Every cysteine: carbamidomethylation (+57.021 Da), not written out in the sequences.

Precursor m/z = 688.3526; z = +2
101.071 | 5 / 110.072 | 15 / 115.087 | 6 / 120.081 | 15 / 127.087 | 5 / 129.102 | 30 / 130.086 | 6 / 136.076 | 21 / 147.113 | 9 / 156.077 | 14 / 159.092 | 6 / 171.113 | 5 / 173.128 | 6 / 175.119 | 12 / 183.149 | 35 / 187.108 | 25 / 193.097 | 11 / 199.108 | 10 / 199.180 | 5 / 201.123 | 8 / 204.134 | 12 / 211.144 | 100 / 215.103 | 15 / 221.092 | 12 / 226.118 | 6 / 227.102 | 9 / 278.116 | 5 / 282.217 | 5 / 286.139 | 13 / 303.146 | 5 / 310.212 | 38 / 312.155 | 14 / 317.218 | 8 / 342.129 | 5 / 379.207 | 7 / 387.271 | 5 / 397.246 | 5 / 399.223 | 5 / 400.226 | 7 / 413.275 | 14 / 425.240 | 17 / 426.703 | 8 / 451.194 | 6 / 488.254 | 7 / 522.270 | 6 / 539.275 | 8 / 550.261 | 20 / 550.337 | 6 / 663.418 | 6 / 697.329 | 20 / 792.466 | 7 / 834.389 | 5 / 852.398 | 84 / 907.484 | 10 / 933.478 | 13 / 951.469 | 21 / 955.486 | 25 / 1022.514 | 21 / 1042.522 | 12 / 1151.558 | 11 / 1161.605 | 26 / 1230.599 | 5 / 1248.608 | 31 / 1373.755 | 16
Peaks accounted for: 110.07 is imm(H) | 120.08 is imm(F) | 156.08 is y1 | 187.11 is a2 | 215.10 is b2 | 303.15 is y2 | 310.21 is internal VPL | 312.16 is b3 | 397.25 is a4 | 425.24 is b4 | 426.70 is y7^2 | 451.19 is internal PTDH | 539.28 is y4 | 550.26 is internal PTDHV | 697.33 is internal PTDHVF | 834.39 is y7-18 | 852.40 is y7 | 951.47 is y8 | 1161.61 is y10
Possible peptides:
#1 DVPLVPTDHVFH (confidence 0.99)
Theoretical neutral mass: 1374.6932 Da
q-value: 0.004
Protein's organism: Nematostella vectensis
Neutral mass: 1374.691 Da
Residues whose order the peaks leave open: D1-V2, P6-D8, H9-V10

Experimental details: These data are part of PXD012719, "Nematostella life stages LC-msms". organism=Nematostella vectensis. The sample was digested using trypsin. Spectra from Q Exactive. Processing: isotope clusters collapsed and converted to charge 1; other peaks left as measured.